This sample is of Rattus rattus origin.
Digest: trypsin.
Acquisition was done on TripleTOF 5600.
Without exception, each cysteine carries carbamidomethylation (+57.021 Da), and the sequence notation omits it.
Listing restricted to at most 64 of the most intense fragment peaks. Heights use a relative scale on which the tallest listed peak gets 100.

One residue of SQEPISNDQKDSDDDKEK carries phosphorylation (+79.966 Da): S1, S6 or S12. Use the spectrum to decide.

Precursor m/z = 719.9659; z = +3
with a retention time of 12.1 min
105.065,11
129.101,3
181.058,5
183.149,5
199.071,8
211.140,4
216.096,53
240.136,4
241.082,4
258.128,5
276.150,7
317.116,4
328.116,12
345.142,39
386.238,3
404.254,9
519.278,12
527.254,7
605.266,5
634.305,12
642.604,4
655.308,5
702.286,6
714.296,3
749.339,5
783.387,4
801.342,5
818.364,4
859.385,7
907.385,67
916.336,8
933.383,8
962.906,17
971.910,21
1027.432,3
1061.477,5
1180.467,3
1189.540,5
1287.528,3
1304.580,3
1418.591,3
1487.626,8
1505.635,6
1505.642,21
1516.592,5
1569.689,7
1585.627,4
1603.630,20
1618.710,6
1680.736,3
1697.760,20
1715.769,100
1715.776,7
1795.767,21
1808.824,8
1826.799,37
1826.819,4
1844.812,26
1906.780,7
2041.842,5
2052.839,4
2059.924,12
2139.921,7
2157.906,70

For y7 at 916.336, y10 at 1287.528 and y12 at 1516.592, S12 gives a match and placement on S6 gives none. b2 at 216.096, b3 at 345.142 and y15²⁺ at 907.385 can be matched with the modification on S12, but not with it on S1. The answer is S12, corresponding to SQEPISNDQKDS[Phospho]DDDKEK.

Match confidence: firm, 99%
Ions assigned:
- y2, 276.150
- y3, 404.254
- y4, 519.278
- y5, 634.305
- y6, 749.339
- y7, 916.336
- y10, 1287.528
- y12, 1516.592
- y13, 1603.630
- y15²⁺, 907.385
- y16²⁺, 971.910
- b2, 216.096
- b3, 345.142
- y1-H2O, 129.101
- y3-H2O, 386.238
- y7-H3PO4, 818.364
- y8-H3PO4, 933.383
- y9-H3PO4, 1061.477
- y10-H3PO4, 1189.540
- y11-H3PO4, 1304.580
- y12-H3PO4, 1418.591
- y13-H3PO4, 1505.635
- y13-H2O, 1585.627
- y14-H3PO4, 1618.710
- y15-H3PO4, 1715.769
- y15-H2O, 1795.767
- y16-H3PO4, 1844.812
- y16-H2O²⁺, 962.906
- y17-H2O, 2052.839
- y17-NH3²⁺, 1027.432
- b2-NH3, 199.071
- b3-NH3, 328.116
- parent-NH3³⁺, 714.296
- parent, 2157.906
- int. PISND, 527.254
- int. PISNDQ, 655.308